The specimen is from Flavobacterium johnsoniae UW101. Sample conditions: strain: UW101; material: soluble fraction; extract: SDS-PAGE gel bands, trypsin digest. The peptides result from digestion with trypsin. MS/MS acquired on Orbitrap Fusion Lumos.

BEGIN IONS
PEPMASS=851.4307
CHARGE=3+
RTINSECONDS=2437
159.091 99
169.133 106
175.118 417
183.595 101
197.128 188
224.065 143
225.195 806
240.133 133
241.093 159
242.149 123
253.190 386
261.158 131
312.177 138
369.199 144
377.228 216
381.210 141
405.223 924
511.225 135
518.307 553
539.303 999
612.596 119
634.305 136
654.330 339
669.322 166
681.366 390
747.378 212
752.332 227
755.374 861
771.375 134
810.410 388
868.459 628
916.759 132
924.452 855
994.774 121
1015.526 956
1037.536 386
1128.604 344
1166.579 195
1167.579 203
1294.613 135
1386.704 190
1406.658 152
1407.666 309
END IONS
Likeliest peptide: (+26.02)-AGIHIYENLENGSLFLTDGLGHR
Probability correct: 0.85
Modifications: an acetaldehyde adduct on the N-terminus; Precursor mass error: -4.6 ppm; Share of listed intensity explained: 70%; Backbone bonds with an ion: 17 of 22; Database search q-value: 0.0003; Organism: Flavobacterium johnsoniae; Order not shown by the fragments: A1-H4, N11-G12, G19-L20
Labelled peaks: y1 (175.118) | y2 (312.177) | y3 (369.199) | y5 (539.303) | y6 (654.330) | y7 (755.374) | y8 (868.459) | y9 (1015.526) | y10 (1128.604) | y13 (1386.704) | b4 (405.223) | b5 (518.307) | b6 (681.366) | b7 (810.410) | b8 (924.452) | b9 (1037.536) | b10 (1166.579) | b12++ (669.322) | b13-H2O (1406.658) | a4 (377.228) | internal LF (261.158) | b10 isotope (1167.579)